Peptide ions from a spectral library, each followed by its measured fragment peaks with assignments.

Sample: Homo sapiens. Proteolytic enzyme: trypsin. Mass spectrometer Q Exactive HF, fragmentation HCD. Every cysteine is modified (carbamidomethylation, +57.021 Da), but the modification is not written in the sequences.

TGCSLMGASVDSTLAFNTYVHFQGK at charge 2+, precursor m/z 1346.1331
133.043 18 imm. C(cam)
138.055 10
204.087 7
204.134 12 y2
285.136 7 int. HF
297.120 15
314.184 10 y3-H2O
315.129 16
315.166 15 y3-NH3
319.107 17 b3
332.194 24 y3
341.182 11
358.208 12
361.154 7 int. CSL
387.169 8
388.127 12 b4-H2O
395.184 9
406.138 11 b4
410.202 10
413.194 7 int. HFQ
473.216 12
479.262 34 y4
483.201 10
491.228 17 a5
501.211 27 b5-H2O
519.226 20 b5
527.231 7
529.246 7
539.228 11
598.313 10
616.320 100 y5
632.253 18 b6-H2O
650.264 13 b6
669.303 10
689.275 17 b7-H2O
715.390 33 y6
760.311 23 b8-H2O
762.360 7
778.321 14 b8
847.343 11 b9-H2O
878.453 24 y7
946.407 9 b10-H2O
979.500 20 y8
980.488 10
1079.447 8 b11
1093.543 37 y9
1240.611 41 y10
1249.552 8
1311.648 48 y11
1337.623 10 precursor-NH3²⁺
1424.733 22 y12
1525.775 17 y13
1612.813 34 y14
1710.795 12
1727.845 44 y15
1826.920 18 y16
1827.891 11
1896.916 8 y17-NH3
1913.942 44 y17
1984.982 10 y18
1985.961 8
2024.981 7 y19-NH3
2041.987 36 y19
2173.043 16 y20
Assignment confidence: firm, 99%

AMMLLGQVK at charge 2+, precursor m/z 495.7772
120.081 39
127.087 100
129.102 18 y1-H2O
130.065 38
130.086 13 y1-NH3
136.076 24
143.118 11
147.113 21 y1
155.082 7
158.093 7
159.092 14
159.113 7
170.060 9
171.113 7
175.090 96 a2
175.118 33
183.113 6
185.165 21
186.087 18
199.181 21
201.123 7
203.085 80 b2
204.137 6
213.087 7
213.160 18
217.137 34
227.176 15
233.165 6
245.131 18
246.181 23 y2
249.161 7
253.628 8
271.177 12
285.156 8 int. GQV
288.203 9
289.104 13
294.168 18
299.172 26 int. LGQ
334.124 23 b3
356.230 5 y3-H2O
357.216 5 y3-NH3
358.214 6 int. MLL
367.202 7
370.247 6
377.667 7
388.218 6
401.284 14
412.257 9 int. LLGQ
431.261 59 y4
501.313 7
506.243 12
514.372 22
544.345 75 y5
613.439 28
652.336 8
657.430 61 y6
664.378 17
712.506 9
754.327 8
765.424 9
777.462 15
788.469 74 y7
799.541 8
843.407 6
Assignment confidence: firm, 99%

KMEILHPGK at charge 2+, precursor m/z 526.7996
120.081 11
129.102 100 y1-H2O
130.086 12 y1-NH3
133.043 3
143.118 30
147.113 19 y1
155.081 4
158.093 3
165.102 5
167.118 8
171.113 8
173.092 5
175.119 10
181.061 3
183.150 6
186.123 6 y2-H2O
195.113 4
199.071 3
204.134 24 y2
211.144 5
215.120 7
223.155 3
225.105 4
227.066 5
235.119 8
240.134 7
242.186 3
244.092 3
251.151 5
258.144 8
260.142 4 b2
261.090 6
276.156 3
283.176 8 y3-H2O
301.187 60 y3
324.228 3
364.234 8 int. ILH
374.175 7 int. MEI
389.184 4 b3
389.239 4
395.203 28
420.236 7 y4-H2O
438.247 6 y4
465.283 5
485.244 3 b4-NH3
493.276 11 int. EILH
510.229 17
596.322 7
597.338 3 b5-H2O
599.377 8
615.353 3 b5
621.261 3
624.317 12
639.265 12
664.414 4 y6
707.388 3
724.418 9 a6
752.410 14 b6
754.299 13
775.449 4 y7-H2O
793.456 13 y7
865.328 8
882.363 7
924.494 16 y8
Assignment confidence: firm, 99%

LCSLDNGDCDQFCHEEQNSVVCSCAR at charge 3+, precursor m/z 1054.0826
131.118 87
133.043 24 imm. C(cam)
138.055 13
157.061 10
157.133 23
168.065 10
173.128 25 int. SL-CO
175.119 28 y1
183.113 29 int. SL-H2O
201.123 13 int. SL
204.086 10
220.074 9 int. CS-CO
230.060 10 int. CS-H2O
246.127 40 a2
246.156 9 y2
248.069 26 int. CS
252.134 27
257.095 31
267.108 10 int. HE
270.144 63
274.090 8
274.122 94 b2
276.064 8 int. DC
298.098 8 int. CH
343.143 53 b3-H2O
361.154 54 b3
406.186 16 y3
456.227 10 b4-H2O
476.178 21 int. CSLD
493.218 33 y4
589.261 8 b5
636.221 14 y5-NH3
653.249 85 y5
752.316 100 y6
851.386 36 y7
868.346 10 y14²⁺
938.417 43 y8
941.882 11 y15²⁺
997.392 16 y16-NH3²⁺
1005.911 16 y16²⁺
1035.427 8 y9-NH3
1052.462 49 y9
1063.928 8
1134.934 8 y18-NH3²⁺
1143.450 17 y18²⁺
1163.499 12 y10-NH3
1180.514 34 y10
1221.435 12
1229.469 14 y20²⁺
1278.458 13 b11
1286.484 15 y21²⁺
1309.567 46 y11
1335.490 14 y22-NH3²⁺
1344.003 19 y22²⁺
1401.054 9
1401.515 8
1420.575 10
1435.542 12 y24-NH3²⁺
1438.605 43 y12
1444.106 21
1444.557 28
1575.660 27 y13
1735.699 18 y14
1882.766 8 y15
Assignment confidence: firm, 99%

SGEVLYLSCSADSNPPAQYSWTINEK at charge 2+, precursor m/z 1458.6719
136.076 7 imm. Y
145.061 5 b2
147.113 5 y1
213.160 5 int. VL
229.118 6 int. EV
244.093 6 int. NE
249.160 5 int. LY-CO
258.145 8 y2-H2O
274.103 31 b3
276.156 7 y2
277.155 10 int. LY
286.140 9 int. GEV
342.166 6
345.177 8 a4
355.161 8 b4-H2O
373.172 37 b4
376.224 6 int. VLY
387.187 6
390.198 42 y3
394.209 18 int. PPAQ
441.235 10
458.265 9 a5
468.245 12 b5-H2O
486.256 27 b5
491.215 7
503.282 18 y4
521.162 5
529.280 7
550.252 6
557.272 13 int. PPAQY
604.328 33 y5
621.325 8 a6
626.297 5
631.310 12 b6-H2O
644.305 9 int. PPAQYS
649.320 28 b6
717.379 6
744.396 6 b7-H2O
762.404 15 b7
790.411 14 y6
802.390 5
830.383 6
831.406 6
849.438 7 b8
877.442 27 y7
913.422 7
931.431 7
1040.506 17 y8
1044.519 7
1151.538 5 y9-NH3
1168.562 7 y9
1287.601 6
1288.605 6
1336.654 12 y11
1337.657 14 y11 iso1
1415.698 6 y12-H2O
1416.690 14 y12-NH3
1433.708 80 y12
1434.709 100 y12 iso1
1547.758 6 y13
1548.754 7 y13 iso1
1635.782 8
1750.822 6
2155.944 7
Assignment confidence: firm, 99%